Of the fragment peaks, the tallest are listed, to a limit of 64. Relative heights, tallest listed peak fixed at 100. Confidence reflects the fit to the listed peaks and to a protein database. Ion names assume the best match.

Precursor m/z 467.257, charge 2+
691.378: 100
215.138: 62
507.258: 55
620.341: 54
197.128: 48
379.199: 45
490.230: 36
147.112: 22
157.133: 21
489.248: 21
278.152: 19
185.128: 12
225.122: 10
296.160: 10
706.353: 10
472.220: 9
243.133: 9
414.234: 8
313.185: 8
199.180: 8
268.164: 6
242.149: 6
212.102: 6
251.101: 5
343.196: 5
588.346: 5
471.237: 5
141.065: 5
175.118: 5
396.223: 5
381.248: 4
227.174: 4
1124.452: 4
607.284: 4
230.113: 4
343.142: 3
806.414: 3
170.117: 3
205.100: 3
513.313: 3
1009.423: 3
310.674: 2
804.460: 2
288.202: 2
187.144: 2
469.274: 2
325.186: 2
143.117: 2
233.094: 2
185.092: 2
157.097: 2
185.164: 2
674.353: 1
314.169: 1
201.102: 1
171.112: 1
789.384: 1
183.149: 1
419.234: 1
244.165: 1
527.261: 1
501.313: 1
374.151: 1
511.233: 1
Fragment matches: 147.11 (y1); 278.15 (y2); 379.20 (y3); 507.26 (y4); 620.34 (y5); 310.67 (y5++); 691.38 (y6); 804.46 (y7); 243.13 (b2); 314.17 (b3); 489.25 (y4-H2O); 490.23 (y4-NH3); 674.35 (y6-NH3); 225.12 (b2-H2O); 296.16 (b3-H2O); 215.14 (a2); 157.13 (internal LA-CO); 185.13 (internal LA); 205.10 (internal TM-CO); 212.10 (internal QT-H2O); 230.11 (internal QT); 233.09 (internal TM); 242.15 (internal LQ); 313.19 (internal ALQ); 325.19 (internal LQT-H2O); 343.20 (internal LQT); 414.23 (internal ALQT)
Rank 1: ELALQTMK
Confidence: confident
Calculated monoisotopic mass: 932.5001 Da
Bond coverage: 7 of 7
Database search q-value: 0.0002
From protein: ATP-dependent RNA helicase DDX54 (Ddx54, Q8K4L0)
Protein's organism: Mus musculus
Measured neutral mass: 932.499 Da
Order taken from the database: none

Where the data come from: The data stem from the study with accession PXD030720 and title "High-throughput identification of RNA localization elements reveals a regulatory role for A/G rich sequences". This sample is of Mus musculus origin. Recorded for this sample: material: RNA pull-down eluate from differentiated neuronal cell lysate; extract: desthiobiotinylated RNA affinity purification. The peptides result from digestion with trypsin. Measurements were performed with Q Exactive HF as the instrument. Fragment m/z values are singly charged equivalents where a charge could be assigned, and as recorded otherwise.